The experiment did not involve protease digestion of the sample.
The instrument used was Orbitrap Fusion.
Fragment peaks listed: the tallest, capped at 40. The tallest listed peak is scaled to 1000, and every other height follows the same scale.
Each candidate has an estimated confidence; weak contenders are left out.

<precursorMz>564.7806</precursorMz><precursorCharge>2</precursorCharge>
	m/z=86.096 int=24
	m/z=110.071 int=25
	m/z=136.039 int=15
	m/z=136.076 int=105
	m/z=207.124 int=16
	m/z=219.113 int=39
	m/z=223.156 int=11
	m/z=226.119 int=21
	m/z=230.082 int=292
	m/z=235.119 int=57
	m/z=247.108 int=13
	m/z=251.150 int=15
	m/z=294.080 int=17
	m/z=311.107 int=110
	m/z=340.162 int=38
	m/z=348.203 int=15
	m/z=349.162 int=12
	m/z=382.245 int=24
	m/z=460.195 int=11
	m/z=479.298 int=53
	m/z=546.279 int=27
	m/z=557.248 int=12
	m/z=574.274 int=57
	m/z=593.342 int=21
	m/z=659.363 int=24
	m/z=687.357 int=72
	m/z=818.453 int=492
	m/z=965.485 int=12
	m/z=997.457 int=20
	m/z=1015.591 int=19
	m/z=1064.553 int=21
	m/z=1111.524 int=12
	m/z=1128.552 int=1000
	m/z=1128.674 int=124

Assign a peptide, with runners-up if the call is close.
YM(+15.99)PQNPHII
Match confidence: confident, 99%

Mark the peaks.
- precursor, 1128.552
- y7, 818.453
- b2, 311.107
- Imm-Y, 136.076
- internal PQNPHI, 687.357
- internal PQNPH, 574.274
- y4, 479.298
- internal PQN, 340.162
- Imm-H, 110.071
- y3, 382.245
- Imm-L/I, 86.096
- y5, 593.342
- b8, 997.457
- internal PHI, 348.203
- b2-CH4SO, 247.108
- y8, 965.485
- internal NPH, 349.162

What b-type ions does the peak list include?
b2 and b8.

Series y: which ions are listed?
y3, y4, y5, y7 and y8.